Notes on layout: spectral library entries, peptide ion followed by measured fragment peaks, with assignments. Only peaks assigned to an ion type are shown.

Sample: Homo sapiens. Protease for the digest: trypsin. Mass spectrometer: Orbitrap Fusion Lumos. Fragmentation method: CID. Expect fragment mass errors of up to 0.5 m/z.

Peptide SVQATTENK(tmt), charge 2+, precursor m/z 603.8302
315.16; 17 b3
376.25; 31 y1
386.11; 18 b4
469.15; 19 b5-H2O
473.22; 10 y2-NH3
487.28; 22 b5
490.28; 66 y2
491.41; 9 y2 13C
510.81; 100 y7^2
594.99; 96 prec-H2O^2
619.27; 37 y3
620.42; 7 y3 13C
699.29; 21 b7-H2O
717.28; 26 b7
720.31; 55 y4
721.36; 15 y4 13C
821.43; 36 y5
822.28; 11 y5 13C
831.48; 16 b8
892.54; 30 y6
893.38; 8 y6 13C
Match confidence: very strong

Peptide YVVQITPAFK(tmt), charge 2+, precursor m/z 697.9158
376.33; 38 y1
490.28; 16 b4
523.29; 15 y2
567.21; 65 y8^2
575.27; 14 a5
576.34; 15 y3-H2O
603.30; 40 b5
686.44; 42 b6-H2O
691.41; 63 y4
792.50; 100 y5
905.57; 23 y6
Match confidence: very strong

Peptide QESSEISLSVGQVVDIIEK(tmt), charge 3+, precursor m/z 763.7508
376.27; 56 y1
487.30; 8 y2-H2O
505.36; 100 y2
506.35; 14 y2 13C
600.47; 9 y3-H2O
615.44; 17 y9^2
618.42; 62 y3
619.41; 9 y3 13C
664.08; 10 b13-H2O^2
672.88; 39 b13^2
674.37; 34 b6
675.55; 6 b6 13C
708.52; 37 y11^2
731.54; 14 y4
743.39; 6 b7-H2O
779.94; 20 b15^2
808.62; 10 y13^2
827.63; 13 b16-H2O^2
836.52; 71 b16^2
846.56; 32 y5
847.48; 7 y5 13C
856.41; 11 b8-H2O
864.98; 7 y14^2
874.45; 41 b8
875.46; 10 b8 13C
884.25; 17 b17-H2O^2
892.94; 60 b17^2
945.66; 26 y6
948.58; 13 b18-H2O^2
957.66; 28 b18^2
961.44; 11 b9
1042.54; 13 b10-H2O
1060.62; 13 b10
1558.83; 10 b15
Match confidence: very strong